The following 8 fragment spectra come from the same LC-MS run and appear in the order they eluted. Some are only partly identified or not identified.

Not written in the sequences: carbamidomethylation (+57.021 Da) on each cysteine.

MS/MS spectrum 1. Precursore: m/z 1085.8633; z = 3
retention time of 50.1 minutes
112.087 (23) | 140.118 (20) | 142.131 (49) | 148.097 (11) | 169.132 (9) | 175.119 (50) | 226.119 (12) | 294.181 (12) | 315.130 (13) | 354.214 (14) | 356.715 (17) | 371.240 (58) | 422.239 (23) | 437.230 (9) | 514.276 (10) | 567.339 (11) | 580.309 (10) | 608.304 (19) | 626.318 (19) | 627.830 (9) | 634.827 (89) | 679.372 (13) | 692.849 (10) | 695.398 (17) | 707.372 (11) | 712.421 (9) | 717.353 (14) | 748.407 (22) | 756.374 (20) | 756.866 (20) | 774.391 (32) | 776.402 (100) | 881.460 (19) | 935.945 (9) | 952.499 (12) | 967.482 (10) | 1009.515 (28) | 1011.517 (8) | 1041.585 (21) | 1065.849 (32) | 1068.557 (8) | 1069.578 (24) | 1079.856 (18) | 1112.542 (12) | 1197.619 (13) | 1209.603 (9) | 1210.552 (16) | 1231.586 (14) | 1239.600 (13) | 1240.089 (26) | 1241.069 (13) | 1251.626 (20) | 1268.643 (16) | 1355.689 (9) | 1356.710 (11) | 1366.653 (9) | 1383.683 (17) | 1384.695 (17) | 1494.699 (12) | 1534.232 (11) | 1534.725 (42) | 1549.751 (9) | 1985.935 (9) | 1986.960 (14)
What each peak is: 112.087 R-NH3 immonium; 175.119 y1; 294.181 int PPV; 315.130 int QGE; 354.214 y3-NH3; 356.715 y6++; 371.240 y3; 422.239 int PPVQ; 567.339 y5-NH3; 608.304 int PPVQGE; 626.318 y12-NH3++; 634.827 y12++; 695.398 y6-NH3; 712.421 y6; 756.374 y15++; 881.460 y8-NH3; 935.945 y18++; 952.499 y9-NH3; 1009.515 y10-NH3; 1079.856 precursor-H2O+++; 1239.600 y24++; 1251.626 y12-NH3; 1268.643 y12; 1366.653 y13-NH3; 1383.683 y13; 1384.695 y13 M+1; 1494.699 y15-NH3; 1534.232 y29++
Shortlist:
1) [Dimethyl:2H(4)]-RPQYSNPPVQGEVMEGADNQGAGEQGRPVR [uncertain]

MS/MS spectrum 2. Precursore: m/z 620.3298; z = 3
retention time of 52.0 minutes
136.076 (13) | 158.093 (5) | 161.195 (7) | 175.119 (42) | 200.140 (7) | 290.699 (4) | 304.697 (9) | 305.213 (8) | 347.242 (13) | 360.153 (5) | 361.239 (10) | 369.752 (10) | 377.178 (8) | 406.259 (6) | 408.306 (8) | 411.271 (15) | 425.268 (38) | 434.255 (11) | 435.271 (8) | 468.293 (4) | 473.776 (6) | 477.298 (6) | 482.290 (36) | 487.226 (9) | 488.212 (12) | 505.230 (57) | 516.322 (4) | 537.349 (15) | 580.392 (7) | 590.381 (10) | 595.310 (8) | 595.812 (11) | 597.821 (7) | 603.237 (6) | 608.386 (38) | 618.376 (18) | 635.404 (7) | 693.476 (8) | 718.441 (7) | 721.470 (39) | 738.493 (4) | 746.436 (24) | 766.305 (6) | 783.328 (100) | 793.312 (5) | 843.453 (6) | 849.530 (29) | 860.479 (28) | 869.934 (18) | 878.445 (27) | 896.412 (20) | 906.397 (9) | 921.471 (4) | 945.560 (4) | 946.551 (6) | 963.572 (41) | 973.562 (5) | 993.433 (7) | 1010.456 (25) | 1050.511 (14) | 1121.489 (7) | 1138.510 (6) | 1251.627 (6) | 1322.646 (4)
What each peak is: 136.076 Y immonium; 158.093 y1-NH3; 175.119 y1; 304.697 b6++; 305.213 int SGK[Dimethyl:2H(4)]; 360.153 y3-NH3; 361.239 b7++; 377.178 y3; 408.306 b4; 425.268 b8++; 434.255 int SGK[Dimethyl:2H(4)]E; 473.776 b9-NH3++; 482.290 b9++; 487.226 y4-H2O; 488.212 y4-NH3; 537.349 b5; 580.392 a6; 590.381 b6-H2O; 603.237 y5-NH3; 608.386 b6; 693.476 a7; 721.470 b7; 766.305 y6-NH3; 783.328 y6; 849.530 b8; 869.934 y15-NH3++; 878.445 y15++; 896.412 y7; 945.560 b9-H2O; 946.551 b9-NH3; 963.572 b9; 993.433 y8-NH3; 1010.456 y8; 1121.489 y9-NH3; 1138.510 y9; 1322.646 y11
Shortlist:
1) [Dimethyl:2H(4)]-ASGK[Dimethyl:2H(4)]EALQNIYDQSDR [probable]
Modifications: a deuterated dimethyl label on the N-terminus and a deuterated dimethyl label on K4; Error: +0.2 ppm; Bonds covered: 10 of 15; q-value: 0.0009; Species: Mus musculus; Order not fixed by the main ion series: S2-K4, Y11-Q13, S14-D15

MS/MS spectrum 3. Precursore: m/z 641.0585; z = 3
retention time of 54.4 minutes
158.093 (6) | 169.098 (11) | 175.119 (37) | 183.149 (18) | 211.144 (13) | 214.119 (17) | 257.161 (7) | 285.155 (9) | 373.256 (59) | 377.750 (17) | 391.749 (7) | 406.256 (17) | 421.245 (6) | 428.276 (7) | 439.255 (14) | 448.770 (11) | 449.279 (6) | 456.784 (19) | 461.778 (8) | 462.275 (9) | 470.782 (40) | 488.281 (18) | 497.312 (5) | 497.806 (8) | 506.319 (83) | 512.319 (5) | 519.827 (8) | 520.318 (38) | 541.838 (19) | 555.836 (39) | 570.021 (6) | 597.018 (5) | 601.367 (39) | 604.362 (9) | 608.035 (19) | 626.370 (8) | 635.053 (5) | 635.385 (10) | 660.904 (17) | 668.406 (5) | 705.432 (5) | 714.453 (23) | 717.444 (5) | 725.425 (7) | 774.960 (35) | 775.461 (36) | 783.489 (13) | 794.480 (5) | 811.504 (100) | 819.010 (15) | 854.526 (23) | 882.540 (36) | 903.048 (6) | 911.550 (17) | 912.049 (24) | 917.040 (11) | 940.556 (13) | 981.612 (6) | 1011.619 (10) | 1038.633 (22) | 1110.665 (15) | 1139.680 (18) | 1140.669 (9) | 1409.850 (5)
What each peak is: 158.093 y1-NH3; 169.098 int AP; 175.119 y1; 183.149 int PI-CO; 211.144 int PI; 214.119 b2; 257.161 a3; 285.155 b3; 373.256 y3; 391.749 b7++; 406.256 y7++; 439.255 int PIID; 461.778 b9-H2O++; 462.275 b9-H2O++ M+1; 470.782 b9++; 488.281 y4; 512.319 b5; 520.318 b10++; 555.836 b11++; 570.021 y16+++; 601.367 y5; 604.362 b12++; 608.035 y17+++; 635.053 precursor-H2O+++; 635.385 precursor-NH3+++; 660.904 b13++; 705.432 y13++; 714.453 y6; 717.444 b14++; 774.960 b15++; 775.461 b15++ M+1; 783.489 y14++; 794.480 y7-NH3; 811.504 y7; 819.010 y15++; 854.526 y16++; 882.540 y8; 911.550 y17++; 912.049 y17++ M+1; 940.556 b9; 981.612 y9; 1038.633 y10; 1110.665 b11; 1139.680 y11; 1409.850 y13
Shortlist:
1) VNAAK[Dimethyl]NK[Dimethyl]TGVAPIIDVVR [probable]
Modifications: dimethylation on K5 and dimethylation on K7; Error: +0.9 ppm; Bonds covered: 15 of 17; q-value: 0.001; Species: Mus musculus; Order not fixed by the main ion series: N6-K7

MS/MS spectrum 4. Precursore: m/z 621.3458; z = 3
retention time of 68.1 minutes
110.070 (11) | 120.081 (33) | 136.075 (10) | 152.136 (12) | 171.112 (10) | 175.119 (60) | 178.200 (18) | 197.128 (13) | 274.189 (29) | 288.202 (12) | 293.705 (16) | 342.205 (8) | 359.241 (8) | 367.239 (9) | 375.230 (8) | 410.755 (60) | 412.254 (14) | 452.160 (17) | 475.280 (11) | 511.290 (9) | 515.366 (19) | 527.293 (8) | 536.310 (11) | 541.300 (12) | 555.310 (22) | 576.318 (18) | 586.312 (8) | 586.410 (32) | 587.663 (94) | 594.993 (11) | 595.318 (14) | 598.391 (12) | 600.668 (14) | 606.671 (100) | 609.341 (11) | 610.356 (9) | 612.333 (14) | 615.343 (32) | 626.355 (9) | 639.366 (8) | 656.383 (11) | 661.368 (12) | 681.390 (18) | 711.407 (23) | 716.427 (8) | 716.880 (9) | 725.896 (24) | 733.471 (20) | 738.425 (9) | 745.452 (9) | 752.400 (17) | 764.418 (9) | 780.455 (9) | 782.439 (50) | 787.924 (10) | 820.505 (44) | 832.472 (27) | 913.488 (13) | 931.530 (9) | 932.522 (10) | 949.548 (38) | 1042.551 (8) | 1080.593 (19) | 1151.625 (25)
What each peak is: 120.081 F immonium; 171.112 a2; 175.119 y1; 288.202 y2; 293.705 y5++; 359.241 y3; 367.239 y6++; 410.755 y7++; 412.254 b4; 475.280 y8++; 511.290 int PGK[Dimethyl]EA; 515.366 y4; 541.300 b5; 555.310 y15+++; 576.318 y10++; 586.410 y5; 587.663 y16+++; 595.318 b6-NH3; 610.356 int PGK[Dimethyl]EAV; 612.333 b6; 615.343 precursor-H2O+++; 661.368 y12++; 711.407 b7; 716.880 y13-H2O++; 725.896 y13++; 733.471 y6; 752.400 b14++; 764.418 b8-H2O; 782.439 b8; 787.924 b15++; 820.505 y7; 832.472 y15++; 913.488 b9; 931.530 y8-H2O; 932.522 y8-NH3; 949.548 y8; 1080.593 y9; 1151.625 y10
Shortlist:
1) TPGK[Dimethyl]EAVAMESFAK[Dimethyl]ALR [probable]
Modifications: dimethylation on K4 and dimethylation on K14; Error: +1.3 ppm; Bonds covered: 15 of 16; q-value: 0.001; Species: Mus musculus; Order not fixed by the main ion series: G3-K4

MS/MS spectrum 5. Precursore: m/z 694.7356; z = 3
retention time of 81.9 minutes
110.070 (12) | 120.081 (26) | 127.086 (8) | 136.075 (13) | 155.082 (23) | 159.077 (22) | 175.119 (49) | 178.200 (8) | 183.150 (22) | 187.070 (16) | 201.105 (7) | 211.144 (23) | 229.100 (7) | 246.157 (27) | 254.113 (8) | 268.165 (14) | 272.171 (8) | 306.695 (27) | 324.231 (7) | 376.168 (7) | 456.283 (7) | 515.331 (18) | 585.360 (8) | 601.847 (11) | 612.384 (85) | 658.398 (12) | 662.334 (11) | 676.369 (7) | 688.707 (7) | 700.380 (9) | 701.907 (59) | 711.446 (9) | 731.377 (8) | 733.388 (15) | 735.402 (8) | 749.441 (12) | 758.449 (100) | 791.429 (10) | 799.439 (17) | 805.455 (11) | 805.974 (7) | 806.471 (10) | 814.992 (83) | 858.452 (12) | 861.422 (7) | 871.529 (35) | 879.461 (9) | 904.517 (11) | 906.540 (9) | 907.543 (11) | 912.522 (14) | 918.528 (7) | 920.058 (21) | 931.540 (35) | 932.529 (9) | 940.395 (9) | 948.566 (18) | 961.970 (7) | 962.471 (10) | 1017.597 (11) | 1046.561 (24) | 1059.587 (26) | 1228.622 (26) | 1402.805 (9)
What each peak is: 127.086 int GP-CO; 136.075 Y immonium; 155.082 int GP; 159.077 a2; 175.119 y1; 183.150 int PL-CO; 187.070 b2; 211.144 int PL; 268.165 int GPL; 306.695 y5++; 324.231 int PLL; 515.331 y4; 601.847 y10++; 612.384 y5; 658.398 y11++; 701.907 y12++; 711.446 y6; 749.441 y13-H2O++; 758.449 y13++; 805.974 y14-H2O++; 806.471 y14-NH3++; 814.992 y14++; 871.529 y15++; 920.058 y16++; 931.540 y8; 948.566 y17++; 1046.561 y9; 1402.805 y12
Shortlist:
1) DAGPLLISLK[Dimethyl]DGYVPPK[Dimethyl]SR [probable]
Modifications: dimethylation on K10 and dimethylation on K17; Error: -1.7 ppm; Bonds covered: 14 of 18; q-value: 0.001; Species: Mus musculus; Order not fixed by the main ion series: D1-A2, G12-Y13, P16-S18

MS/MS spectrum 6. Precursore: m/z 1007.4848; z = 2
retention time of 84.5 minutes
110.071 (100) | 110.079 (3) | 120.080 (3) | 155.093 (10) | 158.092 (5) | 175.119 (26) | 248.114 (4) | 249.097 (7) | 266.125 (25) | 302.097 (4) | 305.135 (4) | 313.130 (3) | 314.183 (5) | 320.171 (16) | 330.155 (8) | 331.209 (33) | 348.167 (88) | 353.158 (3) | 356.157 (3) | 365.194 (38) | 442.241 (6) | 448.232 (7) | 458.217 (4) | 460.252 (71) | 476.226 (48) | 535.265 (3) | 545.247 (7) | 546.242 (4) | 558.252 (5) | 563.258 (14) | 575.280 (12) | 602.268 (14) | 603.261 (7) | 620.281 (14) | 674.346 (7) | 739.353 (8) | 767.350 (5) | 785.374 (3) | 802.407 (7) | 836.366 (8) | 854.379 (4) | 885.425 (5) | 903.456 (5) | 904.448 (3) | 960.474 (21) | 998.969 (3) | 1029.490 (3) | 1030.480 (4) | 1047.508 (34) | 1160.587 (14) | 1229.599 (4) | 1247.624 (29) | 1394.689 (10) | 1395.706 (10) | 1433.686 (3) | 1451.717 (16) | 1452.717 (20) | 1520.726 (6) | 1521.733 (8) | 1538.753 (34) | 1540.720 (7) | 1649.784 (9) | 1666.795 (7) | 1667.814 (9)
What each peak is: 110.071 H immonium; 120.080 F immonium; 158.092 y1-NH3; 175.119 y1; 266.125 int HQ; 302.097 int DEG; 314.183 y3-NH3; 320.171 a3; 330.155 b3-H2O; 331.209 y3; 348.167 b3; 353.158 int HQS; 442.241 y4-H2O; 448.232 a4; 458.217 b4-H2O; 460.252 y4; 476.226 b4; 535.265 a5; 545.247 b5-H2O; 558.252 y5-NH3; 563.258 b5; 575.280 y5; 602.268 b6-H2O; 620.281 b6; 674.346 y6; 739.353 a7; 767.350 b7; 785.374 y7-NH3; 802.407 y7; 836.366 b8-H2O; 854.379 b8; 903.456 y8; 960.474 y9; 998.969 precursor-NH3++; 1029.490 y10-H2O; 1030.480 y10-NH3; 1047.508 y10; 1160.587 y11; 1247.624 y12; 1394.689 y13; 1451.717 y14; 1452.717 y14 M+1; 1520.726 y15-H2O; 1521.733 y15-NH3; 1538.753 y15; 1649.784 y16-NH3; 1666.795 y16
Shortlist:
1) N[Ammonia-loss]LHQSGFSLSGTQVDEGVR [favoured]

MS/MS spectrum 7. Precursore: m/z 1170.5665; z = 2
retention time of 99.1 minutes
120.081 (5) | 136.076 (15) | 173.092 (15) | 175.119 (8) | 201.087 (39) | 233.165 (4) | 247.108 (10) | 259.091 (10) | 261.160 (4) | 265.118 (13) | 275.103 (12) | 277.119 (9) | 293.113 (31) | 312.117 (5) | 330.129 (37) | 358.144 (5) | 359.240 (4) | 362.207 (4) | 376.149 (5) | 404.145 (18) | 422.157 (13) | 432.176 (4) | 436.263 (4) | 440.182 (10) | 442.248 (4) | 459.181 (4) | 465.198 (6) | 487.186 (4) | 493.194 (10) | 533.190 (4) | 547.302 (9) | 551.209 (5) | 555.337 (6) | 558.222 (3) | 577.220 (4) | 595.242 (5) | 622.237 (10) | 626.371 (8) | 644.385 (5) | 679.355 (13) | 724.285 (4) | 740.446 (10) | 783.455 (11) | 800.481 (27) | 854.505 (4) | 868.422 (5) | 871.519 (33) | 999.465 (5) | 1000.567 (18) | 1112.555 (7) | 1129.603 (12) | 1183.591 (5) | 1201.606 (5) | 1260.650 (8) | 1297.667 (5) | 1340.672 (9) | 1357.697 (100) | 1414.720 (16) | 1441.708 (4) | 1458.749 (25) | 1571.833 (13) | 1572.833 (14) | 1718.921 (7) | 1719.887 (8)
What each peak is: 120.081 F immonium; 136.076 Y immonium; 173.092 a2; 175.119 y1; 201.087 b2; 233.165 int FL-CO; 259.091 int EE; 261.160 int FL; 265.118 int EY-CO; 275.103 int EY-H2O; 277.119 int EF; 293.113 int EY; 312.117 b3-H2O; 330.129 b3; 358.144 int PME; 359.240 y3; 362.207 int FLT; 404.145 int EEY-H2O; 422.157 int EEY; 440.182 int YEF; 442.248 int PK[Dimethyl]GM; 465.198 a4; 487.186 int PMEE; 493.194 b4; 547.302 y5; 555.337 int PK[Dimethyl]GML; 558.222 int PMEEA; 622.237 b5; 626.371 int PK[Dimethyl]GMLA; 679.355 y12++; 783.455 y7-NH3; 800.481 y7; 871.519 y8; 1000.567 y9; 1129.603 y10; 1260.650 y11; 1340.672 y12-NH3; 1357.697 y12; 1441.708 y13-NH3; 1458.749 y13; 1571.833 y14; 1572.833 y14 M+1
Shortlist:
1) AEEYEFLTPMEEAPK[Dimethyl]GMLAR [probable]
Modifications: dimethylation on K15; Error: +0.3 ppm; Bonds covered: 15 of 19; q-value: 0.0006; Species: Mus musculus; Order not fixed by the main ion series: A1-E2, P14-K15, G16-M17, L18-A19

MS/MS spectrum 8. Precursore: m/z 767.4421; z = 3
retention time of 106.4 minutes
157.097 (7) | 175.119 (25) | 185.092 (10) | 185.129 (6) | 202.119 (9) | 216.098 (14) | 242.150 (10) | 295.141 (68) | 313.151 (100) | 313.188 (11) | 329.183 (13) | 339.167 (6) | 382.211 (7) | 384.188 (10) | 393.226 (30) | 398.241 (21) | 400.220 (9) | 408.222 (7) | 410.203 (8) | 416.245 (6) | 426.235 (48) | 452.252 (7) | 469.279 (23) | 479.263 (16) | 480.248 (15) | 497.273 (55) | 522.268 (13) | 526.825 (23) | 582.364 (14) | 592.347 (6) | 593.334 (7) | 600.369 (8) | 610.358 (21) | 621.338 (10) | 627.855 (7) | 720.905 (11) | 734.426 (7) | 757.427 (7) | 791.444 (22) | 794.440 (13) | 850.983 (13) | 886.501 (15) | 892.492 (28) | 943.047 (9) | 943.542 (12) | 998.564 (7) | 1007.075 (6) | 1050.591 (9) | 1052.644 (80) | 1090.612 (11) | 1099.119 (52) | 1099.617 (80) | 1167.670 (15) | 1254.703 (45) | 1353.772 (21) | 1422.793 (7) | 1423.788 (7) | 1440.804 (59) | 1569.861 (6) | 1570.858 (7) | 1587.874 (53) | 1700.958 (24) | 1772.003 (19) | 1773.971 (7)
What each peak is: 157.097 int PS-CO; 175.119 y1; 185.092 int PS; 185.129 int LA; 216.098 int SQ; 242.150 int QL; 295.141 int PSQ-H2O; 313.151 int PSQ; 313.188 int QLA; 329.183 int SQL; 393.226 y3; 400.220 int SQLA; 416.245 b4; 426.235 int PSQL; 497.273 int PSQLA; 522.268 y4; 526.825 y9++; 600.369 b6; 610.358 int PSQLAL; 621.338 y5; 627.855 y11++; 720.905 y13++; 734.426 y6; 791.444 y7; 794.440 y14++; 850.983 y15++; 886.501 y16++; 892.492 y8; 943.047 y17++; 943.542 y17++ M+1; 998.564 y18-NH3++; 1007.075 y18++; 1050.591 y19++; 1052.644 y9; 1090.612 y20-NH3++; 1099.119 y20++; 1099.617 y20++ M+1; 1167.670 y10; 1254.703 y11; 1353.772 y12; 1422.793 y13-H2O; 1423.788 y13-NH3; 1440.804 y13; 1569.861 y14-H2O; 1570.858 y14-NH3; 1587.874 y14; 1700.958 y15; 1772.003 y16
Shortlist:
1) [Dimethyl:2H(4)]-APSQLALFSVSDK[Dimethyl:2H(4)]TGLVEFAR [probable]
Modifications: a deuterated dimethyl label on the N-terminus and a deuterated dimethyl label on K13; Error: +0.7 ppm; Bonds covered: 19 of 20; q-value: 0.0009; Species: Mus musculus; Order not fixed by the main ion series: F19-A20

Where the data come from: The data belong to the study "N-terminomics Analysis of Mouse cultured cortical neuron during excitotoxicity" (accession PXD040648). The sample was obtained from Mus musculus. Sample conditions: strain: C57BL/6; material: primary cortical neurons (embryonic, 7 days in vitro); medium: neurobasal medium with B27; extract: N-terminal peptide enrichment (TAILS); fraction: fraction 2. Protease: trypsin. Spectra from LTQ Orbitrap, fragmentation method HCD.